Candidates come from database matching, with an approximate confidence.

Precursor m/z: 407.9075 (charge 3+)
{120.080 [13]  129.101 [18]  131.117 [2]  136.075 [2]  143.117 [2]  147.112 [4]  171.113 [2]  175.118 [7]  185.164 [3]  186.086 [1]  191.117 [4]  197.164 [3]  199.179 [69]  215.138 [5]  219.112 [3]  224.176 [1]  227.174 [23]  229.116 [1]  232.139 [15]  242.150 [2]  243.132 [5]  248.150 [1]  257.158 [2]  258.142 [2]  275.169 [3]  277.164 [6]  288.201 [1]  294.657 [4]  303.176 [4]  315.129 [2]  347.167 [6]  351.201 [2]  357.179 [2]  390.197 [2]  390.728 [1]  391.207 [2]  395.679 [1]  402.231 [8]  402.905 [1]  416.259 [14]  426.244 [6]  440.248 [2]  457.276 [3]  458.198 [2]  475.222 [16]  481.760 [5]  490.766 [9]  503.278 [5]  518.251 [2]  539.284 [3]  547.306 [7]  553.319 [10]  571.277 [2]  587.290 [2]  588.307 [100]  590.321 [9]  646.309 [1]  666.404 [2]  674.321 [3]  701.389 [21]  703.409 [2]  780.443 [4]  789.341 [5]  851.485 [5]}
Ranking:
- KLEANLHLQR, 99%
Modified residues: none
Formula: C53H92N18O15
Theoretical neutral mass: 1220.6990 Da
Error: +1.4 ppm
Matched intensity: 19%
Backbone bonds with an ion: 9 of 9
Protein's organism: Caenorhabditis elegans
Marked peaks:
175.118 y(1)
224.176 b(2)-H2O
277.164 y(4)²⁺
303.176 y(2)
390.728 y(6)²⁺
402.231 parent-NH3³⁺
416.259 y(3)
426.244 y(7)²⁺
481.760 y(8)-H2O²⁺
490.766 y(8)²⁺
539.284 b(5)-NH3
547.306 y(9)²⁺
553.319 y(4)
666.404 y(5)
780.443 y(6)
851.485 y(7)

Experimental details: Taxon: Caenorhabditis elegans. Sample details: material: embryos; treatment: heat stress (26 °C); extract: GFP-Trap immunoprecipitation. The digest was prepared with trypsin. Instrument: Orbitrap Exploris 480; fragmentation: HCD.